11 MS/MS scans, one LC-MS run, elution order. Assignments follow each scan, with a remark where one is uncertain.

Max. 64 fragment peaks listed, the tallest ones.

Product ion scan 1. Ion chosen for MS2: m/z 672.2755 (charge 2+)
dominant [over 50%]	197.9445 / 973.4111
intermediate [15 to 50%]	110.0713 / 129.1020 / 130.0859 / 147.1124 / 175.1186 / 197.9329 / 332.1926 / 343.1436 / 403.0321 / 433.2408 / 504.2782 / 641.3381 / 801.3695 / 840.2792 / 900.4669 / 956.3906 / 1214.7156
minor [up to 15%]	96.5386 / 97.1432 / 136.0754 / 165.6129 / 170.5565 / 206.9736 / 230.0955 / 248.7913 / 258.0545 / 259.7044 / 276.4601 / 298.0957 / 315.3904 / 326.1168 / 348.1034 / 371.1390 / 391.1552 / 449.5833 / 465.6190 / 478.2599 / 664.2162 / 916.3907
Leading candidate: C(cam)N(-nh3)IGDC(cam)HATGQK (favoured, 75%)
Neutral mass: 1342.536 Da
Matched peaks: y1 = 147.1124; y3 = 332.1926; y4 = 433.2408; y5 = 504.2782; y6 = 641.3381; y7 = 801.3695; y8 = 916.3907; y9 = 973.4111; b2 = 258.0545; b3 = 371.1390; b7 = 840.2792; y1-H2O = 129.1020; y1-NH3 = 130.0859; y9-NH3 = 956.3906; a3 = 343.1436; int. C(cam)H = 298.0957; H immonium = 110.0713

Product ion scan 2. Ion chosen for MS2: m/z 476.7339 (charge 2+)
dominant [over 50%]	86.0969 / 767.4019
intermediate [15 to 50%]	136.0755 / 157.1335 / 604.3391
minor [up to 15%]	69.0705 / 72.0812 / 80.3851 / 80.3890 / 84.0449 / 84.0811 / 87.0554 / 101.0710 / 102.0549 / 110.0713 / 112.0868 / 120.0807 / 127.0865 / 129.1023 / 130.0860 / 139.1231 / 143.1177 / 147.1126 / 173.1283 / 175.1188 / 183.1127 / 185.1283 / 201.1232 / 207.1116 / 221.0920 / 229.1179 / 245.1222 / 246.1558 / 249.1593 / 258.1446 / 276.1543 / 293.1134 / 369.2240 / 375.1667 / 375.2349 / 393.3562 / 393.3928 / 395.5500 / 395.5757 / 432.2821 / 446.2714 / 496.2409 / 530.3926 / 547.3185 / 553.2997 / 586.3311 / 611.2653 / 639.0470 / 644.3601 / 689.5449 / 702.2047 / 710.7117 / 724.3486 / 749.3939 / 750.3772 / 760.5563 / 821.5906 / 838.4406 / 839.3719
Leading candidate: IDLN(deam)GYEK (probable, 95%)
Theoretical neutral mass: 951.4549 Da
Protein's organism: Schistosoma mansoni
Neutral mass: 951.453 Da
Matched peaks: y1 = 147.1126; y2 = 276.1543; y4 = 496.2409; y5 = 611.2653; y6 = 724.3486; y7 = 839.3719; b2 = 229.1179; y1-H2O = 129.1023; y1-NH3 = 130.0860; y2-H2O = 258.1446; a2 = 201.1232; E-H2O immonium = 84.0449; K-NH3 immonium = 84.0811; L/I immonium = 86.0969; E immonium = 102.0549; Y immonium = 136.0755

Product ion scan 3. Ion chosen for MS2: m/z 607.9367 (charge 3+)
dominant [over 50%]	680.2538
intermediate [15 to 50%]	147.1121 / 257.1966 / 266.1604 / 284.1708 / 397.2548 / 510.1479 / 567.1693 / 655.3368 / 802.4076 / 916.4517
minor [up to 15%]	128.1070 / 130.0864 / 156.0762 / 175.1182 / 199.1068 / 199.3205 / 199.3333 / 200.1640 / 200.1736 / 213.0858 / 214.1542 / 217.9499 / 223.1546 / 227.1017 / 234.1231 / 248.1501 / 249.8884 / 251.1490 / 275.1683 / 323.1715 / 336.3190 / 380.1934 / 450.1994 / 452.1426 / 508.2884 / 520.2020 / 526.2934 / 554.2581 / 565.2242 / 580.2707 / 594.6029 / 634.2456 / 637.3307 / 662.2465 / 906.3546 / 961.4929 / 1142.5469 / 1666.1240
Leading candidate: IGC(triox)KDDPENFEEIHK (probable, 85%)
Theoretical neutral mass: 1820.7887 Da
Neutral mass: 1820.788 Da
Matched peaks: y1 = 147.1121; y2 = 284.1708; y3 = 397.2548; y4 = 526.2934; y5 = 655.3368; y6 = 802.4076; y7 = 916.4517; y9 = 1142.5469; b4 = 450.1994; b5 = 565.2242; b6 = 680.2538; b8 = 906.3546; y1-NH3 = 130.0864; y2-H2O = 266.1604; y4-H2O = 508.2884; y5-H2O = 637.3307; b6-H2O = 662.2465; int. PE-CO = 199.1068; int. DP = 213.0858; int. IH-CO = 223.1546; int. PE = 227.1017; int. IH = 251.1490; int. EIH = 380.1934; int. GC(triox)KD = 452.1426; int. C(triox)KDD = 510.1479; int. ENFE = 520.2020

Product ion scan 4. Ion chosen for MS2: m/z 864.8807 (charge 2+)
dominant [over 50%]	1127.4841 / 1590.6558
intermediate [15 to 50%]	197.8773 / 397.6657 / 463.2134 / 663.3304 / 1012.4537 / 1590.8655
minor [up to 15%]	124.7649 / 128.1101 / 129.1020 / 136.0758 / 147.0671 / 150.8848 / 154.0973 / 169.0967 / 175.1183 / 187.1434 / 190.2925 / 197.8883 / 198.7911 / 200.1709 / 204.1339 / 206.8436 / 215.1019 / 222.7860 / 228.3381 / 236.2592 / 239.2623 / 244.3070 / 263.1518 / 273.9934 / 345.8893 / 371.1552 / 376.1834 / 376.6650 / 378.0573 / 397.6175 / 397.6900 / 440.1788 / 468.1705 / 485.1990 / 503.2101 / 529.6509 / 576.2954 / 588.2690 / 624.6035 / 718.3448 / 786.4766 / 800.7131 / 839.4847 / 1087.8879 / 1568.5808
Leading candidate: VDSSNVDFSDSISGN(deam)GK (probable, 95%)
Theoretical neutral mass: 1727.7486 Da
Neutral mass: 1727.747 Da
Matched peaks: y2 = 204.1339; y4 = 376.1834; y5 = 463.2134; y6 = 576.2954; y7 = 663.3304; y10 = 1012.4537; y11 = 1127.4841; b2 = 215.1019; b5 = 503.2101; y1-H2O = 129.1020; b4-H2O = 371.1552; b5-H2O = 485.1990

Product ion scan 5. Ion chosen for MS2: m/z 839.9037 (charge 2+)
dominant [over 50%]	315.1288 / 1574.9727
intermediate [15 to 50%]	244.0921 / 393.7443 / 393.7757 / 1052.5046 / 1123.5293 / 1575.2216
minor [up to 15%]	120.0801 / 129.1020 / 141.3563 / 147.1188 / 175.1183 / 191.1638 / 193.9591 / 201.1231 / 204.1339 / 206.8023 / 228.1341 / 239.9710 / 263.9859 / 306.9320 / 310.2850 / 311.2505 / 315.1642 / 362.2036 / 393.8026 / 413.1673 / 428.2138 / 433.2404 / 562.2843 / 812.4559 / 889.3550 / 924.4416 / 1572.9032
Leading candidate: (cam)-ADALQAGASQFEASAGK (favoured, 70%)
Neutral mass: 1677.793 Da
Matched peaks: y2 = 204.1339; y4 = 362.2036; y5 = 433.2404; y6 = 562.2843; y9 = 924.4416; y11 = 1052.5046; y12 = 1123.5293; b2 = 244.0921; b3 = 315.1288; b4 = 428.2138; y1-H2O = 129.1020; F immonium = 120.0801

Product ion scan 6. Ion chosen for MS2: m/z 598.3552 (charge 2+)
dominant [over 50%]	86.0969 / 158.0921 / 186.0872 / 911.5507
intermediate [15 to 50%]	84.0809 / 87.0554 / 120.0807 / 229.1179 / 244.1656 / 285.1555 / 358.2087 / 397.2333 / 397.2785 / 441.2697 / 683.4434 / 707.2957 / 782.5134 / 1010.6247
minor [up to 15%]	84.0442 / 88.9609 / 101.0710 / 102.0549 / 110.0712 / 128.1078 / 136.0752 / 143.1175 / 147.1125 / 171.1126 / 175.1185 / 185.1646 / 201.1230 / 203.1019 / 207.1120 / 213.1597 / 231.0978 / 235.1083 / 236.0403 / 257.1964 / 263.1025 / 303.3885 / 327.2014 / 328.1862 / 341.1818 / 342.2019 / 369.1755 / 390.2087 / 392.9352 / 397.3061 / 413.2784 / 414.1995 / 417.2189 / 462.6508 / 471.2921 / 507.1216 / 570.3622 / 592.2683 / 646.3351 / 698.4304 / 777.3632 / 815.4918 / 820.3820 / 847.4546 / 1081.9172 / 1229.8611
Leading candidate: (cam)-GAVEVIVLNPK (favoured, 65%)
Neutral mass: 1194.696 Da
Matched peaks: y1 = 147.1125; y2 = 244.1656; y3 = 358.2087; y4 = 471.2921; y5 = 570.3622; y6 = 683.4434; y7 = 782.5134; y8 = 911.5507; y9 = 1010.6247; b2 = 186.0872; b3 = 285.1555; b4 = 414.1995; y3-NH3 = 341.1818; a1 = 87.0554; a2 = 158.0921; int. AV-CO = 143.1175; int. AV = 171.1126; int. VI-CO = 185.1646; int. VE-CO = 201.1230; int. VI = 213.1597; int. VE = 229.1179; int. VLN = 327.2014; int. VEV = 328.1862; int. EVI = 342.2019; int. VEVI = 441.2697; E-H2O immonium = 84.0442; K-NH3 immonium = 84.0809; L/I immonium = 86.0969; E immonium = 102.0549

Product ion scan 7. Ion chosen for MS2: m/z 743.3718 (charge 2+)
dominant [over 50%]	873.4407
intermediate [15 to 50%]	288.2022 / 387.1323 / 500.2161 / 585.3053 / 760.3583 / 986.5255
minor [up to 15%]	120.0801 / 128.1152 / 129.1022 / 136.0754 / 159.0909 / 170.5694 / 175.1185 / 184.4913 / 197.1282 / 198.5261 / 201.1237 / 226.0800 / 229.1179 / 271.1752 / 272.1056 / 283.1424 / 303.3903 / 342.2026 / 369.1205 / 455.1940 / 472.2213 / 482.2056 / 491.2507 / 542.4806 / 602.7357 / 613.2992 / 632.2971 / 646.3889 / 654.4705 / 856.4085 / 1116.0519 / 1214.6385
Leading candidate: C(pyrocam)KDLILQNDDLR (favoured, 75%)
Neutral mass: 1484.729 Da
Matched peaks: y1 = 175.1185; y2 = 288.2022; y5 = 632.2971; y6 = 760.3583; y7 = 873.4407; y8 = 986.5255; y10 = 1214.6385; b2 = 272.1056; b3 = 387.1323; b4 = 500.2161; b5 = 613.2992; y2-NH3 = 271.1752; y7-NH3 = 856.4085; b3-H2O = 369.1205; b4-H2O = 482.2056; a4 = 472.2213; a5 = 585.3053; int. DL-CO = 201.1237; int. DL = 229.1179; int. DLI = 342.2026

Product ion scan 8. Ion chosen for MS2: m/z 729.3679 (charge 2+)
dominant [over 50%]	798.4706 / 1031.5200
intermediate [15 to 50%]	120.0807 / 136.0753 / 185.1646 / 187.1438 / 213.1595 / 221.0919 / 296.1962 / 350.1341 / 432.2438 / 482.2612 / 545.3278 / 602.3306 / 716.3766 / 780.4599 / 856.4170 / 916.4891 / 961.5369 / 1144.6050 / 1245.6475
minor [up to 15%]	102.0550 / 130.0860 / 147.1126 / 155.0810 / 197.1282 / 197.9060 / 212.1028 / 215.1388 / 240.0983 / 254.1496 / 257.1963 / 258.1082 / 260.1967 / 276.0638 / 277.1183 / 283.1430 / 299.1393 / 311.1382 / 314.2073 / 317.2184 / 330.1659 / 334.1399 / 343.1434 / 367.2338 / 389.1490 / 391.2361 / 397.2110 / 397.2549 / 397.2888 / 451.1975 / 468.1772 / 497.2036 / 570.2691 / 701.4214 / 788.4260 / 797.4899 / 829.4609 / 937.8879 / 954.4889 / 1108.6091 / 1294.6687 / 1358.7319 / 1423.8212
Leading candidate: YGEFYPGVIN(deam)GLK (secure, 99%)
Theoretical neutral mass: 1456.7238 Da
Protein's organism: Schistosoma mansoni
Neutral mass: 1456.721 Da
Matched peaks: y1 = 147.1126; y2 = 260.1967; y3 = 317.2184; y4 = 432.2438; y5 = 545.3278; y7 = 701.4214; y8 = 798.4706; y9 = 961.5369; y10 = 1108.6091; y12 = 1294.6687; b2 = 221.0919; b3 = 350.1341; b4 = 497.2036; y1-NH3 = 130.0860; int. PGV = 254.1496; int. GEF = 334.1399; int. PGVI = 367.2338; int. PGVIN(deam) = 482.2612; E immonium = 102.0550; F immonium = 120.0807; Y immonium = 136.0753

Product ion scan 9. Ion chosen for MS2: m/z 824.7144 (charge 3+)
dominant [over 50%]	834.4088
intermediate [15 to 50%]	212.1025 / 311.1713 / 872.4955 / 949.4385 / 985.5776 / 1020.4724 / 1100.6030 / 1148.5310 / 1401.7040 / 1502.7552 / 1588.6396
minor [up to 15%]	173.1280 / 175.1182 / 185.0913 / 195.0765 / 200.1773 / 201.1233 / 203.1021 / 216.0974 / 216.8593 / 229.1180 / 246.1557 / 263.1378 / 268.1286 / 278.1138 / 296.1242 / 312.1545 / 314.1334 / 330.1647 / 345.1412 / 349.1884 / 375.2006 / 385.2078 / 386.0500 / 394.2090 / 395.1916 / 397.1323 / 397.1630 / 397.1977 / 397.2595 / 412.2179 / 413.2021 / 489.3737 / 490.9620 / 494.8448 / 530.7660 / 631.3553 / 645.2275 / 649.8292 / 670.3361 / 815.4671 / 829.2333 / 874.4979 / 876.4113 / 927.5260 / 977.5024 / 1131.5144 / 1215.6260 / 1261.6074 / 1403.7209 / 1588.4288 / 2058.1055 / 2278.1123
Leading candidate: SQELSSLM(ox)AC(cam)SIQADPNTFEAR picked at isotope +1 (probable, 90%)
Theoretical neutral mass: 2470.1104 Da
Neutral mass: 2471.121 Da (M+1 peak)
Matched peaks: y1 = 175.1182; y2 = 246.1557; y3 = 375.2006; y7 = 834.4088; y8 = 949.4385; y9 = 1020.4724; y10 = 1148.5310; y11 = 1261.6074; b2 = 216.0974; b3 = 345.1412; y10-NH3 = 1131.5144; int. ELS-H2O = 312.1545; int. ELS = 330.1647

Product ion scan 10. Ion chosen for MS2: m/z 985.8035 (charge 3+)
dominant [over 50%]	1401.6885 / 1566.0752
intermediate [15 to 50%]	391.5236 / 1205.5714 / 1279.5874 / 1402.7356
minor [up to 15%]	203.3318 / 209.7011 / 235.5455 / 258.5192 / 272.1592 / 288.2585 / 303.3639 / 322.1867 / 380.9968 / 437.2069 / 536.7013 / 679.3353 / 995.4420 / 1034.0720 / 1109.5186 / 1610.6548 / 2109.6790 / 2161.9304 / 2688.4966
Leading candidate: TVATSTFNLM(ox)N(deam)GNSVPVPLSNDLEDFR (favoured, 65%) / TVATSTFNLM(ox)NGN(deam)SVPVPLSNDLEDFR (outside chance, 15%) / TVATSTFN(deam)LM(ox)NGNSVPVPLSNDLEDFR (outside chance, 10%)
Protein's organism: Schistosoma mansoni
Neutral mass: 2954.389 Da
Matched peaks (first sequence): y2 = 322.1867; y3 = 437.2069; y5 = 679.3353; y8 = 995.4420; y10 = 1205.5714; y12 = 1401.6885; b3 = 272.1592

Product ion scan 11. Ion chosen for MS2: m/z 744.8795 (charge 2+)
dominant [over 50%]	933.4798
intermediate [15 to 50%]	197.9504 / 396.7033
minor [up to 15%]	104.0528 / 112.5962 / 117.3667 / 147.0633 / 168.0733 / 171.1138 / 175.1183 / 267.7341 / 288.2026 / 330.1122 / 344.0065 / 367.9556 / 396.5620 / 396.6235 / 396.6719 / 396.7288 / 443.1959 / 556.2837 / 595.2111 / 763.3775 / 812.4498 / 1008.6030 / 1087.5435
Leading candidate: C(pyrocam)SVLIGLMQTDIR (favoured, 70%)
Neutral mass: 1487.744 Da
Matched peaks: y1 = 175.1183; y2 = 288.2026; y6 = 763.3775; y8 = 933.4798; b3 = 330.1122; b4 = 443.1959; b5 = 556.2837; int. IG = 171.1138; M immonium = 104.0528

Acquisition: The biological source of the sample is Schistosoma mansoni. Conditions of this sample: material: esophageal fragment of adult worm; time: adult, 45 days after mouse infection. Enzyme used for proteolysis: trypsin. Instrument for these spectra: Q Exactive HF.